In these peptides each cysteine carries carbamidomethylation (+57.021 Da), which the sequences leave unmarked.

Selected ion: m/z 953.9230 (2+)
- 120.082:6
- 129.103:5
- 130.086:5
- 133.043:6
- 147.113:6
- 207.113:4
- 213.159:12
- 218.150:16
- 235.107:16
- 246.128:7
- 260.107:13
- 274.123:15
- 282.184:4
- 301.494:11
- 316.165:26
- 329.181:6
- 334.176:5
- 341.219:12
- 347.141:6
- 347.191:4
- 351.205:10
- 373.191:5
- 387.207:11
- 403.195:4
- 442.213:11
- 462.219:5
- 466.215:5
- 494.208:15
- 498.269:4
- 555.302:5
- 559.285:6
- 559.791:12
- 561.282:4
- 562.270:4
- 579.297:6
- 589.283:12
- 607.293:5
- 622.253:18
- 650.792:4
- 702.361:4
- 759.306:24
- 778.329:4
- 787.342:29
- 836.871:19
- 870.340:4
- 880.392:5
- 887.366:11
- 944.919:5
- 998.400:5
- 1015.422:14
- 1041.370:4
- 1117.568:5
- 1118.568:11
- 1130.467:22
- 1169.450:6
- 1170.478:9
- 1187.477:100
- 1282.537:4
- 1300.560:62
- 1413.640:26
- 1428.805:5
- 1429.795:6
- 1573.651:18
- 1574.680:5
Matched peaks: 147.113 -> y(1) +K; 218.150 -> y(2) +A; 347.191 -> y(3) +E; 462.219 -> y(4) +D; 622.253 -> y(5) +C; 759.306 -> y(6) +H; 887.366 -> y(7) +Q; 1015.422 -> y(8) +Q; 1130.467 -> y(9) +D; 1187.477 -> y(10) +G; 1300.560 -> y(11) +L; 650.792 -> y(11)++; 1413.640 -> y(12) +L; 1573.651 -> y(13) +C; 787.342 -> y(13)++; 836.871 -> y(14)++ +V; 880.392 -> y(15)++ +S; 235.107 -> b(2) +FS; 334.176 -> b(3) +V; 494.208 -> b(4) +C; 607.293 -> b(5) +L; 129.103 -> y(1)-H2O; 130.086 -> y(1)-NH3; 329.181 -> y(3)-H2O; 870.340 -> y(7)-NH3; 998.400 -> y(8)-NH3; 1169.450 -> y(10)-H2O; 1282.537 -> y(11)-H2O; 778.329 -> y(13)-H2O++; 316.165 -> b(3)-H2O; 589.283 -> b(5)-H2O; 702.361 -> b(6)-H2O; 207.113 -> a(2); 466.215 -> a(4); 579.297 -> a(5); 944.919 -> p-H2O++; 246.128 -> int CL-CO; 260.107 -> int VC; 274.123 -> int CL; 347.141 -> int SVC; 373.191 -> int VCL; 387.207 -> int CLL; 120.082 -> imm F; 133.043 -> imm C(cam)
Possible peptides:
1. FSVCLLGDQQHCDEAK 99%
Modified residues: only the fixed ones
Explained intensity: 80%
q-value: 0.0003
Precursor neutral mass: 1905.831 Da

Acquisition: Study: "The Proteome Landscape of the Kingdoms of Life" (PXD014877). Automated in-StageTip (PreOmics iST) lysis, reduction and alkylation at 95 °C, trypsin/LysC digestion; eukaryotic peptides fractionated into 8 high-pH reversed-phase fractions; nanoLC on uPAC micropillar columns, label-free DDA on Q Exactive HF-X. Sample details: organism: Gallus gallus; fraction: high-pH fraction 7. The digestion used trypsin. Peptide fragmentation: HCD.